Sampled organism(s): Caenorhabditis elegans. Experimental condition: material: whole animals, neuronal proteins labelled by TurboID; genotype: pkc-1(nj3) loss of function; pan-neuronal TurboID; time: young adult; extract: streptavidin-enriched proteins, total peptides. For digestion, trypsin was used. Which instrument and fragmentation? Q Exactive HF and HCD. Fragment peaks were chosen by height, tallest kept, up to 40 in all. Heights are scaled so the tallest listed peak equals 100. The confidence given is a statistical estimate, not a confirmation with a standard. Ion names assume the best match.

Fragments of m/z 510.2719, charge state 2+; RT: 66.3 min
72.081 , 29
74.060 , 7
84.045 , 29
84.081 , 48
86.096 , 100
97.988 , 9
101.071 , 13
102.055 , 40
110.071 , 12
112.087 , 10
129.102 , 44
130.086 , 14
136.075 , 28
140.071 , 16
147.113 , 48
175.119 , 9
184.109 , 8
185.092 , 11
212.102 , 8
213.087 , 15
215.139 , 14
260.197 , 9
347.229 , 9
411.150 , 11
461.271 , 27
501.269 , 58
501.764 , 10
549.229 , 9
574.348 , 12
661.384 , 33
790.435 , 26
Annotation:
y1 +K 147.113
y2 +I 260.197
y3 +S 347.229
y4 +N 461.271
y5 +L 574.348
y6 +S 661.384
y7 +E 790.435
y1-18 129.102
y1-17 130.086
b2-18 212.102
b2-17 213.087
a1 101.071
precursor-18^2+ 501.269
precursor-17^2+ 501.764
immonium T 74.060
immonium E-18 84.045
immonium K-17 84.081
immonium L/I 86.096
immonium E 102.055
Putative peptide: QTESLNSIK (confidence 99%)
Monoisotopic mass: 1018.5295 Da
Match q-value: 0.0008
Protein match: ATP synthase F(0) complex subunit B2, mitochondrial (asb-2, Q19126)
Residues: 209-217
Protein's organism: Caenorhabditis elegans